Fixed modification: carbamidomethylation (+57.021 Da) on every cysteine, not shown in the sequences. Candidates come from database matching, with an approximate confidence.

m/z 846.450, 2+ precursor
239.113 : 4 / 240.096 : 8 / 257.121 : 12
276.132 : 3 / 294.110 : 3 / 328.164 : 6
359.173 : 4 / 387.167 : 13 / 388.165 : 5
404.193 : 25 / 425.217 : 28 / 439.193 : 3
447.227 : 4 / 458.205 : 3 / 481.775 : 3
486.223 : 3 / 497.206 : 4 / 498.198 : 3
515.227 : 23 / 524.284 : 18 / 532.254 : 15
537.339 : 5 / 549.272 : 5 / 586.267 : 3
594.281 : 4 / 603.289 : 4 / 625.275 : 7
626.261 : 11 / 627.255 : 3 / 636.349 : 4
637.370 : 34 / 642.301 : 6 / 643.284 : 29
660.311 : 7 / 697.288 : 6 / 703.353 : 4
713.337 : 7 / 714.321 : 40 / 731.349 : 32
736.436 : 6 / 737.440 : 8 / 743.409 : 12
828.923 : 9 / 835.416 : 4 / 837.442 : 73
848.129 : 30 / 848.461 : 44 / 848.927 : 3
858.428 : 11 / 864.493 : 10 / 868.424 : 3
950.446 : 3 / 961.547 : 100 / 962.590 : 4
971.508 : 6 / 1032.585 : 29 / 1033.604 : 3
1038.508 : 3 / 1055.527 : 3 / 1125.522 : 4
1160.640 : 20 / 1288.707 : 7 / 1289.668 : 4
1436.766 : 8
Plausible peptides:
* QQFQQAPQVIVSYR	near certain, 99%
Elemental formula: C76H118N22O22; Calculated monoisotopic mass: 1690.8791 Da; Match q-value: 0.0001
Peak identities:
* 425.217 = y3
* 524.284 = y4
* 637.370 = y5
* 736.436 = y6
* 864.493 = y7
* 961.547 = y8
* 1032.585 = y9
* 1160.640 = y10
* 1288.707 = y11
* 404.193 = b3
* 532.254 = b4
* 660.311 = b5
* 731.349 = b6
* 1055.527 = b9
* 239.113 = b2-18
* 240.096 = b2-17
* 387.167 = b3-17
* 515.227 = b4-17
* 642.301 = b5-18
* 643.284 = b5-17
* 713.337 = b6-18
* 714.321 = b6-17
* 1038.508 = b9-17
* 703.353 = a6
* 837.442 = precursor-18^2
* 276.132 = internal-QF
* 328.164 = internal-QQA
* 537.339 = internal-PQVIV

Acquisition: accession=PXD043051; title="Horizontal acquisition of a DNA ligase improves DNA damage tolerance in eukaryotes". The sample was sourced from Adineta vaga. Soluble protein extraction by Dounce lysis, dialysis, FASP tryptic digestion, nanoUHPLC (C18 25 cm) on timsTOF Pro (Bruker) nanoLC-MS/MS. Recorded for this sample: material: whole animal soluble protein extract. enzyme=trypsin. Data were collected on timsTOF Pro.